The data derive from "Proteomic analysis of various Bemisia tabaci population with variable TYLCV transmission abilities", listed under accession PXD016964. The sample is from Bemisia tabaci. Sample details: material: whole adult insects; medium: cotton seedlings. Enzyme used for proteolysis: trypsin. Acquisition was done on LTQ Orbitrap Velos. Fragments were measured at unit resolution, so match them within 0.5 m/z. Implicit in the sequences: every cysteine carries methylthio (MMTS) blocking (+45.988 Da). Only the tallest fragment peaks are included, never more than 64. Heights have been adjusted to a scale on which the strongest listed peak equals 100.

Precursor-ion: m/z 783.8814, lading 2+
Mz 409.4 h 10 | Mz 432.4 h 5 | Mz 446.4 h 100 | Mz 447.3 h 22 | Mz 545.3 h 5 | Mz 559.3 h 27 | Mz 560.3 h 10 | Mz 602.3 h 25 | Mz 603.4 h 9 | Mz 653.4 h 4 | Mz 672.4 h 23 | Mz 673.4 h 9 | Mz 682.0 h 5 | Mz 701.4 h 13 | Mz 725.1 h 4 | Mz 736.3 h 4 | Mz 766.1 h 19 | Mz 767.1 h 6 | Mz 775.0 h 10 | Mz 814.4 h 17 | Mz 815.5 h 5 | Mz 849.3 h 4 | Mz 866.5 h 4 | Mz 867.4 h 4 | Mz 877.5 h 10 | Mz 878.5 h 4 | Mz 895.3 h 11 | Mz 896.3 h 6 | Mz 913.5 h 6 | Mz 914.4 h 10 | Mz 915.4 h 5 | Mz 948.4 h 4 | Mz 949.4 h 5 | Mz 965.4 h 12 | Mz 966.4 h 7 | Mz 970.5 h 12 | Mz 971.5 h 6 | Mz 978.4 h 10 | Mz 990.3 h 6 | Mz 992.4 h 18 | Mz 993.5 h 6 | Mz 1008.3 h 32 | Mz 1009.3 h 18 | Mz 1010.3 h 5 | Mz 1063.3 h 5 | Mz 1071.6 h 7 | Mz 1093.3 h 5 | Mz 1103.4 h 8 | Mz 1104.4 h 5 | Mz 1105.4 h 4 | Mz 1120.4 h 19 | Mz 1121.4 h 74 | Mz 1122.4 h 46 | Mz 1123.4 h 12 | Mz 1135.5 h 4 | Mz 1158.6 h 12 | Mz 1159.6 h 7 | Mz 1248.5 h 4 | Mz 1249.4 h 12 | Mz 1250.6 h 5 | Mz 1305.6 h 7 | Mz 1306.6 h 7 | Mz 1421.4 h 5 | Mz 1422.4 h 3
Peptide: FGLEGCEILIPAMK
ID confidence: 90%
Protein: 2-oxoglutarate dehydrogenase complex component E1 (BEMITA_LOCUS5149, A0A9P0F2D5)
Protein positions: 290-303
Organism: Bemisia tabaci
Precursor neutral mass: 1565.748 Da
Residues whose order the peaks leave open: F1-L3, E7-I8, P11-K14
Annotated peaks:
Mz 409.4 h 10 annotation unknown | Mz 432.4 h 5 annotation unknown | Mz 446.4 h 100 annotation y_4 | Mz 447.3 h 22 annotation y_4 isotope | Mz 545.3 h 5 annotation unknown | Mz 559.3 h 27 annotation y_5 | Mz 560.3 h 10 annotation y_5 isotope | Mz 602.3 h 25 annotation unknown | Mz 603.4 h 9 annotation unknown | Mz 653.4 h 4 annotation unknown | Mz 672.4 h 23 annotation y_6 | Mz 673.4 h 9 annotation y_6 isotope | Mz 682.0 h 5 annotation unknown | Mz 701.4 h 13 annotation y_13-H2O²⁺ | Mz 725.1 h 4 annotation unknown | Mz 736.3 h 4 annotation unknown | Mz 766.1 h 19 annotation unknown | Mz 767.1 h 6 annotation unknown | Mz 775.0 h 10 annotation parent-H2O²⁺ | Mz 814.4 h 17 annotation unknown | Mz 815.5 h 5 annotation unknown | Mz 849.3 h 4 annotation unknown | Mz 866.5 h 4 annotation unknown | Mz 867.4 h 4 annotation unknown | Mz 877.5 h 10 annotation unknown | Mz 878.5 h 4 annotation unknown | Mz 895.3 h 11 annotation b_8 | Mz 896.3 h 6 annotation unknown | Mz 913.5 h 6 annotation unknown | Mz 914.4 h 10 annotation y_8 | Mz 915.4 h 5 annotation y_8 isotope | Mz 948.4 h 4 annotation unknown | Mz 949.4 h 5 annotation unknown | Mz 965.4 h 12 annotation unknown | Mz 966.4 h 7 annotation unknown | Mz 970.5 h 12 annotation unknown | Mz 971.5 h 6 annotation unknown | Mz 978.4 h 10 annotation unknown | Mz 990.3 h 6 annotation b_9-H2O | Mz 992.4 h 18 annotation unknown | Mz 993.5 h 6 annotation unknown | Mz 1008.3 h 32 annotation b_9 | Mz 1009.3 h 18 annotation b_9 isotope | Mz 1010.3 h 5 annotation unknown | Mz 1063.3 h 5 annotation y_9 | Mz 1071.6 h 7 annotation unknown | Mz 1093.3 h 5 annotation unknown | Mz 1103.4 h 8 annotation unknown | Mz 1104.4 h 5 annotation unknown | Mz 1105.4 h 4 annotation unknown | Mz 1120.4 h 19 annotation y_10 | Mz 1121.4 h 74 annotation b_10 | Mz 1122.4 h 46 annotation b_10 isotope | Mz 1123.4 h 12 annotation unknown | Mz 1135.5 h 4 annotation unknown | Mz 1158.6 h 12 annotation unknown | Mz 1159.6 h 7 annotation unknown | Mz 1248.5 h 4 annotation unknown | Mz 1249.4 h 12 annotation y_11 | Mz 1250.6 h 5 annotation y_11 isotope | Mz 1305.6 h 7 annotation unknown | Mz 1306.6 h 7 annotation unknown | Mz 1421.4 h 5 annotation unknown | Mz 1422.4 h 3 annotation unknown